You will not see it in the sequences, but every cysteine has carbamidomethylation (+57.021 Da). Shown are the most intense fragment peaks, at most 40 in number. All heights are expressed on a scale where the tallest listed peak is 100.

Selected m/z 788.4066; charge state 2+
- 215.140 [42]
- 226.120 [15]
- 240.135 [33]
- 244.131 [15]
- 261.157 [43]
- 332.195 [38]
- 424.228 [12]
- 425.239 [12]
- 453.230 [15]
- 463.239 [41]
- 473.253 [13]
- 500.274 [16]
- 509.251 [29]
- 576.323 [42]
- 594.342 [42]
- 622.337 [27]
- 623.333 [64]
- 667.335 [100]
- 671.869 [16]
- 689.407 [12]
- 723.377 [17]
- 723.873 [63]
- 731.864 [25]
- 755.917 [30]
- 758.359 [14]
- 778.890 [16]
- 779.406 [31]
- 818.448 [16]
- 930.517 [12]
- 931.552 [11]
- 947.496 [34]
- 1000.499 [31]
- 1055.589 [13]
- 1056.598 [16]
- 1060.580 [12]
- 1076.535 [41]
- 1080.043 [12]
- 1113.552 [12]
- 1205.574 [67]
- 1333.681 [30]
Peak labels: y11^2 at 667.335, y10 at 1205.574, y2 at 261.157, a2 at 215.140, y5 at 576.323, y4 at 463.239, y9 at 1076.535, y3 at 332.195, y8 at 947.496, p-H2O^2 at 779.406, b8 at 1000.499, y11 at 1333.681, y12^2 at 731.864, b4 at 500.274, y7 at 818.448, y2-NH3 at 244.131, b6 at 758.359, y6 at 689.407
Rank 1: IQ(+0.98)KEEEEILMANK
Confidence in the match: 99%
Backbone bonds with an ion: 11 of 12; Observed mass: 1574.799 Da

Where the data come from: The sample derives from Homo sapiens. For digestion, trypsin was used. For these spectra the fragmentation method was HCD.